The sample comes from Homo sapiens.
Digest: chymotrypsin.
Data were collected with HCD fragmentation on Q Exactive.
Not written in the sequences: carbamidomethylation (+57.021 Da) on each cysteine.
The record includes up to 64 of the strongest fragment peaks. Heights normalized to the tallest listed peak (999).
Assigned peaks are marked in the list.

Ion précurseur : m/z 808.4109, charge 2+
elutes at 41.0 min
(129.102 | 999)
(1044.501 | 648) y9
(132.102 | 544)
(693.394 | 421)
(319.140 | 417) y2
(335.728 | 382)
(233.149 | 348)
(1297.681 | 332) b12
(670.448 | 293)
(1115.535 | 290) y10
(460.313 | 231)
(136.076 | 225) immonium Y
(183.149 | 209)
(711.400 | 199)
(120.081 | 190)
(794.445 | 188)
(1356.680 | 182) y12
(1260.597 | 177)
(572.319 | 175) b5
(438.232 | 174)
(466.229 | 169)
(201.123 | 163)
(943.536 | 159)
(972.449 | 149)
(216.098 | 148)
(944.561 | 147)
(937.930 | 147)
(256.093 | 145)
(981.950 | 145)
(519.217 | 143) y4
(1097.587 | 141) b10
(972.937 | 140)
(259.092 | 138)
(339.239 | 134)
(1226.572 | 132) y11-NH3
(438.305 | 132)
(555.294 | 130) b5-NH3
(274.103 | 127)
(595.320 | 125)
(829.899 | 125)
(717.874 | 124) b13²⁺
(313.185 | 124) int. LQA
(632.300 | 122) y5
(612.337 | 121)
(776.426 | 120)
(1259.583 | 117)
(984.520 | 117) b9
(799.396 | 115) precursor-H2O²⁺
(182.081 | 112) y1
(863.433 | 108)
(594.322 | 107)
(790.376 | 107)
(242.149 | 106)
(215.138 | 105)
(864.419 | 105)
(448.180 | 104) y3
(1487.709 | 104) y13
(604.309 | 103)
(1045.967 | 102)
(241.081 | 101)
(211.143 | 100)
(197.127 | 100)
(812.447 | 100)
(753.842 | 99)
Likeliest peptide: KMLQAPESVLAEHY (0.99)
Formula: C72H114N18O22S
Monoisotopic mass: 1614.8076 Da
Cleavages seen: 9 of 13
Observed mass: 1614.807 Da
Cleavage: one end was not made by the enzyme
Residues the ladder does not order: L3-Q4, P6-V9